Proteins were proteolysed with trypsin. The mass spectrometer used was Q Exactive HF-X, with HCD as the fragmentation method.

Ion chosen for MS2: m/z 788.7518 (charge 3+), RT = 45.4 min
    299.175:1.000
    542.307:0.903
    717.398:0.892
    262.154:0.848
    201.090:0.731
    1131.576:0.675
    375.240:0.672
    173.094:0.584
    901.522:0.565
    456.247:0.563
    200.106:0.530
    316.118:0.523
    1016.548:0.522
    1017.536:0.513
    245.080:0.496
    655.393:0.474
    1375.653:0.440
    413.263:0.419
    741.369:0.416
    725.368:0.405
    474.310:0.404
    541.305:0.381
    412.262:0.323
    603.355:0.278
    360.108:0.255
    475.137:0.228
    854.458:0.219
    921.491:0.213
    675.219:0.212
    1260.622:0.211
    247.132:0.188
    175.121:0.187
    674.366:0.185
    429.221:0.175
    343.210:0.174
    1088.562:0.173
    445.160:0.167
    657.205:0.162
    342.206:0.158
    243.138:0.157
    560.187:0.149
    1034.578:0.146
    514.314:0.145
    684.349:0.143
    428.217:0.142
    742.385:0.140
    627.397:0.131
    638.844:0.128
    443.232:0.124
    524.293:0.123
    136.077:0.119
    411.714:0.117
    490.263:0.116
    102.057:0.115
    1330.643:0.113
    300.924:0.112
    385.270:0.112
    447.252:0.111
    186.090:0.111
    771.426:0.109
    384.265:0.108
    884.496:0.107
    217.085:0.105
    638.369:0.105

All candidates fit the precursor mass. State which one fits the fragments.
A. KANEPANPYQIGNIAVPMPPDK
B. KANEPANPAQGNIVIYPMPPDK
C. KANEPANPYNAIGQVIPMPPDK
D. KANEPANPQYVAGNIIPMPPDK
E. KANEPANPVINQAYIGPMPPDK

E, that is, KANEPANPVINQAYIGPMPPDK.

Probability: 99%
Annotation: 456.247: y4; 684.349: y6; 741.369: y7; 854.458: y8; 1088.562: y10; 443.232: b4; 725.368: b7; 411.714: b8 2+; 921.491: b9; 1034.578: b10; 638.844: b12 2+; 674.366: b13 2+; 102.057: immonium E; 136.077: immonium Y
Likely interfering peptide: AEDEDDLANEVISR, 2+, precursor 788.37. Ions: 175.121: y1; 201.090: b2; 262.154: y2; 316.118: b3; 375.240: y3; 445.160: b4; 474.310: y4; 560.187: b5; 603.355: y5; 675.219: b6; 717.398: y6; 901.522: y8; 1016.548: y9; 1131.576: y10; 1260.622: y11; 1375.653: y12